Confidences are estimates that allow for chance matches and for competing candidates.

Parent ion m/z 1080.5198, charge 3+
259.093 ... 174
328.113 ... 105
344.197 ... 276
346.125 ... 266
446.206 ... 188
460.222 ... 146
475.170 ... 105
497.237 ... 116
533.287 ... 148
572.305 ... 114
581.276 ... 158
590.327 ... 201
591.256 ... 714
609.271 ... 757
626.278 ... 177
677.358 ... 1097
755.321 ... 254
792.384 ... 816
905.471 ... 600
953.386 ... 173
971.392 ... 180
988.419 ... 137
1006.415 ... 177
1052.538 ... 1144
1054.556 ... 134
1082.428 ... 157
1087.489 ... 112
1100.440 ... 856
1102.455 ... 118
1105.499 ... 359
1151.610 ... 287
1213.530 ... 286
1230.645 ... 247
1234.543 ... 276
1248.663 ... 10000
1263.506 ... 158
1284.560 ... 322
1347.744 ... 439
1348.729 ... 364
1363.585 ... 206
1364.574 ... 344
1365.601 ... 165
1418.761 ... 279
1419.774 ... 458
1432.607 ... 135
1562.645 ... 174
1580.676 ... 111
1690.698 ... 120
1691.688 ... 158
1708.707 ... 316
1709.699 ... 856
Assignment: GVGMTYPDGQVEESEEIAVPVFLDSGGTLSR
Match probability: 0.99
PTMs: none
Precursor error: +1.1 ppm
Share of listed intensity explained: 79%
Residues whose order the peaks leave open: G1-T5, P7-V11, S14-E16, A18-V19, G26-R31
Identified fragments: int EE 259.093, int EES-18 328.113, int PVF 344.197, int EES 346.125, b5 446.206, int EESE 475.170, int PDGQV 497.237, int PVFLD 572.305, a6 581.276, y6 590.327, b6-18 591.256, b6 609.271, int PDGQVE 626.278, y7 677.358, y8 792.384, y9 905.471, b10-18 988.419, y10 1052.538, b11-18 1087.489, b11 1105.499, y11 1151.610, y12-18 1230.645, b12 1234.543, y12 1248.663, b13 1363.585, y14 1418.761, y14+i 1419.774, b14-18 1432.607, b15-17 1562.645, b16-18 1690.698, b16-17 1691.688, b16 1708.707

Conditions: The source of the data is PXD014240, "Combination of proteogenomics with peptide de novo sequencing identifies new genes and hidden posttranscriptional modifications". Sample origin: Sordaria macrospora. The peptides come from proteins digested with trypsin.